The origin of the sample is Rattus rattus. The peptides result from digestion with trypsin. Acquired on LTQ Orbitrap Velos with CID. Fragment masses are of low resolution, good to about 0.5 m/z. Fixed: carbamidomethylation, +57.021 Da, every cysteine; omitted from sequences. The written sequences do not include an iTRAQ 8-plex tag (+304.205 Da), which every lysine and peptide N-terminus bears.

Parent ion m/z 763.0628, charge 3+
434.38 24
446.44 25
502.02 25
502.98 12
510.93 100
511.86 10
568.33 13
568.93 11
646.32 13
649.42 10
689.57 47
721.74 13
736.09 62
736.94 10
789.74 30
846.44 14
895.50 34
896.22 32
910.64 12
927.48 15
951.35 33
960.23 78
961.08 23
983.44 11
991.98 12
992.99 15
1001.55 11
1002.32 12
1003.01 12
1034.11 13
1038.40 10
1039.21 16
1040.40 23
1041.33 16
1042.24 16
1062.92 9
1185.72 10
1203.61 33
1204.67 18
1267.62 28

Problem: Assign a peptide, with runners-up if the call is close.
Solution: EM[+15.9949]EAELEDERKQR [very high, 99%]

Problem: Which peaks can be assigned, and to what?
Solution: 510.93 [y5(2+)] | 689.57 [y8(2+)] | 789.74 [y10(2+)] | 1267.62 [b8] | 446.44 [y4(2+)] | 434.38 [b1] | 927.48 [y12(2+)] | 992.99 [b11(2+)] | 568.33 [y6(2+)]

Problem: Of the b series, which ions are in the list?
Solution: b1, b8 and b11.